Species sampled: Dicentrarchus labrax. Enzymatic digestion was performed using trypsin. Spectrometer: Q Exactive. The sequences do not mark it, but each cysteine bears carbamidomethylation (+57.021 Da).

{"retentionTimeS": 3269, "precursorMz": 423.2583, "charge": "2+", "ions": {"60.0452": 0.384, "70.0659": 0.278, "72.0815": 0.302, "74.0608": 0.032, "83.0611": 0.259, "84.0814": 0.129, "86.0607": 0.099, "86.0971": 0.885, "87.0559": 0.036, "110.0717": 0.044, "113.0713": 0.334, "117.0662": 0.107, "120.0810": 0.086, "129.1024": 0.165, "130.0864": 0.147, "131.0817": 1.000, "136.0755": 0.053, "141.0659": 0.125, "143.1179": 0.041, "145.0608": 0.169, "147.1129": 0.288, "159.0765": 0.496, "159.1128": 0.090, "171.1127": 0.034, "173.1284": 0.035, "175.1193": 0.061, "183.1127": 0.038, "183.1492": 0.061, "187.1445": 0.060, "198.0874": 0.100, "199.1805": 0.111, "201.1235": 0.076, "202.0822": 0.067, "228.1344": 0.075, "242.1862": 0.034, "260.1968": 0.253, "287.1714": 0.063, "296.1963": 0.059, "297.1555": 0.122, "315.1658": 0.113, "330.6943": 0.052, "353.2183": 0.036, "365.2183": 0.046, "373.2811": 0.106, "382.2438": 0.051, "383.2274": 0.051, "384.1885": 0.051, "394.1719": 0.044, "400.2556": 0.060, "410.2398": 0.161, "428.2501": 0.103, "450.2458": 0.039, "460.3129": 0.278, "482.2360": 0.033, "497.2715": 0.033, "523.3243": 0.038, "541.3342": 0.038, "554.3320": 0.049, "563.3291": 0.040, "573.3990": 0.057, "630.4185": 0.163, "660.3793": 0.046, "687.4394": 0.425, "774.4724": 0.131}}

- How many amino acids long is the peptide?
  It has 9 residues.

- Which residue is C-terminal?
  Lysine, i.e. K.

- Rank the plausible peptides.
  ASGGLSLLK (99%)

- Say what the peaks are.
  60.0452 → imm S
84.0814 → imm K-17
86.0971 → imm L/I
117.0662 → internal-SG-28
129.1024 → y(1)-18
130.0864 → y(1)-17
131.0817 → a(2)
141.0659 → b(2)-18
143.1179 → internal-GL-28
145.0608 → internal-SG
147.1129 → y(1)
159.0765 → b(2)
171.1127 → internal-GL
173.1284 → internal-LS-28
183.1127 → internal-LS-18
198.0874 → b(3)-18
201.1235 → internal-LS
202.0822 → internal-SGG
228.1344 → internal-GGL
242.1862 → y(2)-18
260.1968 → y(2)
315.1658 → internal-SGGL
373.2811 → y(3)
460.3129 → y(4)
573.3990 → y(5)
630.4185 → y(6)
687.4394 → y(7)
774.4724 → y(8)

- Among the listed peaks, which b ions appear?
  b2.

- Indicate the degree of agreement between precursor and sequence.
  Calculated m/z 423.2582 implies an error of +0.3 ppm.

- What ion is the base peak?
  Identity of m/z 131.0817: a(2) - the first 2 residues (AS), charge 1+, minus CO.